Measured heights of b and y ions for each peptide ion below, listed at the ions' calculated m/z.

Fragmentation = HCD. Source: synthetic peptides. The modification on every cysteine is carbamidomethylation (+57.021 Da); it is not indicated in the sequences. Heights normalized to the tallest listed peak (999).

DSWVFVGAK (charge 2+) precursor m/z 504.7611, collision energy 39
147.113 340 y1
203.066 117 b2
218.150 204 y2
275.171 999 y3
374.240 652 y4
389.146 62 b3
488.214 9 b4
521.308 873 y5
620.377 756 y6
806.456 110 y7

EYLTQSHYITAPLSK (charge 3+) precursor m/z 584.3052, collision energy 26
147.113 20 y1
234.145 52 y2
293.113 76 b2
444.282 113 y4
515.290 71 y9²⁺
558.806 245 y10²⁺
616.366 169 y6
622.835 246 y11²⁺
673.359 999 y12²⁺
729.451 63 y7
729.901 455 y13²⁺
811.433 16 y14²⁺
892.514 80 y8
1116.605 12 y10

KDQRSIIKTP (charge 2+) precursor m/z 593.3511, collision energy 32
116.071 348 y1
217.118 310 y2
244.129 43 b2
345.213 40 y3
364.706 20 b6²⁺
421.248 57 b7²⁺
471.790 44 y8²⁺
485.296 310 b8²⁺
535.819 999 b9²⁺
728.405 57 b6
841.489 167 b7
969.584 287 b8
1057.600 16 y9

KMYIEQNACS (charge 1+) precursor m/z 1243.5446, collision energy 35
260.143 286 b2
266.081 578 y2
337.118 304 y3
423.206 999 b3
451.161 125 y4
536.290 955 b4
579.219 148 y5
665.333 864 b5
708.262 68 y6
793.391 610 b6
821.346 44 y7
907.434 335 b7
978.471 450 b8
984.409 35 y8
1138.502 137 b9

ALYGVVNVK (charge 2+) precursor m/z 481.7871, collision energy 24
147.113 12 y1
185.128 326 b2
246.181 9 y2
348.192 53 b3
360.224 35 y3
389.727 453 y7²⁺
405.213 26 b4
446.269 51 y8²⁺
459.293 120 y4
504.282 19 b5
558.361 76 y5
603.350 5 b6
615.382 521 y6
778.446 999 y7
816.461 6 b8
891.530 11 y8